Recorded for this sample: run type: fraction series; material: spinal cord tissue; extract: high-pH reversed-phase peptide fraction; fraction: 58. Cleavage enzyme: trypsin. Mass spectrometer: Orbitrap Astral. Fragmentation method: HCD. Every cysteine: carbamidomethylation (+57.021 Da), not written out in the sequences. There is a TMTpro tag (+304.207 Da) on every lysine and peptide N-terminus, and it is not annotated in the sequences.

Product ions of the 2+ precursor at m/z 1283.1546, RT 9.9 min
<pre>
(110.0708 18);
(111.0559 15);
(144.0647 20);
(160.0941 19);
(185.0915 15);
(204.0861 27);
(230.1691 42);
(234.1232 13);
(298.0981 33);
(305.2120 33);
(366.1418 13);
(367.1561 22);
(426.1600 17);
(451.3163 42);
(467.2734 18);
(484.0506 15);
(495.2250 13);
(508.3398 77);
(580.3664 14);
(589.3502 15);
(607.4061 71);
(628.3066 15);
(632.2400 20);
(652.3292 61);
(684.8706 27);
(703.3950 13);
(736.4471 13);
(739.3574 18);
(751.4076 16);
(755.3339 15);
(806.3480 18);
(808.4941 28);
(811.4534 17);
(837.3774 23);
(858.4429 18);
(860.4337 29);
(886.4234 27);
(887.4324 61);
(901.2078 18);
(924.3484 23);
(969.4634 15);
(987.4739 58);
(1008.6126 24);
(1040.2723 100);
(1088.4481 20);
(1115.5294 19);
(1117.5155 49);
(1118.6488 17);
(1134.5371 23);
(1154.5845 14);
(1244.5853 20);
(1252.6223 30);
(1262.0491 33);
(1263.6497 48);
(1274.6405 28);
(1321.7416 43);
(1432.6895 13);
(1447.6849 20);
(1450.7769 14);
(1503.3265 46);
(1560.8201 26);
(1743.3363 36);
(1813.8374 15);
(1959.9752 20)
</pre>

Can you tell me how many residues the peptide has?
18 residues in total.

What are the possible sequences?
#1 MTDSFTEQADQVTAEVGK	0.95

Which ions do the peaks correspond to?
451.3163	y1
508.3398	y2
607.4061	y3
736.4471	y4
1321.7416	y10
652.3292	b3
739.3574	b4
886.4234	b5
987.4739	b6
1244.5853	b8
1118.6488	y8-NH3
1560.8201	y12-H2O
969.4634	b6-H2O
1274.6405	precursor-NH3(2+)
305.2120	intact tag

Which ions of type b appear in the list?
b3, b4, b5, b6 and b8.